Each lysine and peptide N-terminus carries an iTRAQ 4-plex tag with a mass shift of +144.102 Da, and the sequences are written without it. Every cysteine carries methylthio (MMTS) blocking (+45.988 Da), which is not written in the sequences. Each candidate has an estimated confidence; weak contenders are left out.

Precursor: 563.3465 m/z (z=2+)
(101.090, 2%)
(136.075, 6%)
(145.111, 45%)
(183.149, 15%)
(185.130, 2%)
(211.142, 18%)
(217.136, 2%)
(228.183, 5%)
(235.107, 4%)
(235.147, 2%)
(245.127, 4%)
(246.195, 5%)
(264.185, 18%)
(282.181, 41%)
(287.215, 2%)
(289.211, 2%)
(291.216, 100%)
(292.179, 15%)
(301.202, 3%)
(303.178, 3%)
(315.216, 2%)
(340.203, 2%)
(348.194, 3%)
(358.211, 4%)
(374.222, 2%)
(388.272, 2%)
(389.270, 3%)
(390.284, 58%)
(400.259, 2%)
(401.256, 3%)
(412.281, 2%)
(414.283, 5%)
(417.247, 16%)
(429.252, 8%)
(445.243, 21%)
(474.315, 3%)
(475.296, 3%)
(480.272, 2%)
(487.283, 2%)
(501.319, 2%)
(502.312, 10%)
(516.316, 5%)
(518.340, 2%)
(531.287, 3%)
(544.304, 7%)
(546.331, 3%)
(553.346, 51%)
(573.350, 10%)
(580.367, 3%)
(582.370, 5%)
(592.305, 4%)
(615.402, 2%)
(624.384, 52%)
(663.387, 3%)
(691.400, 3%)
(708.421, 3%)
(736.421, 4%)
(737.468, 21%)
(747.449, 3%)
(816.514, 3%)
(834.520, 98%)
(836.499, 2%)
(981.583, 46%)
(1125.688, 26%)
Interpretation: FPLAYVK
Estimated probability: 0.50
Competing matches: FPIAYVK, 0.50
I/L variants: identical fragment masses.
Annotated peaks, assuming the first: immonium Y (136.075); internal-LA (185.130); internal-AY (235.107); a1 (264.185); internal-PLA (282.181); y1 (291.216); b1 (292.179); internal-LAY (348.194); y2 (390.284); internal-PLAY (445.243); a3 (474.315); b3 (502.312); y3 (553.346); b4 (573.350); y4 (624.384); a5 (708.421); b5 (736.421); y5 (737.468); y6 (834.520); precursor (1125.688)

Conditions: This sample is of Acidithiobacillus ferrooxidans ATCC 53993 origin. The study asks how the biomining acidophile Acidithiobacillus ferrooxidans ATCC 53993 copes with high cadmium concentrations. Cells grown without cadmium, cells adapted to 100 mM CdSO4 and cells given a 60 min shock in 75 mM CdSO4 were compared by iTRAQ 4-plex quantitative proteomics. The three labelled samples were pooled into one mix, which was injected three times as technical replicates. Sample conditions: strain: ATCC 53993; material: cells; itraq mix: control (114), adapted to 100 mM CdSO4 (115), 60 min shock in 75 mM CdSO4 (116). Proteolytic enzyme: trypsin. Acquisition instrument: TripleTOF 5600.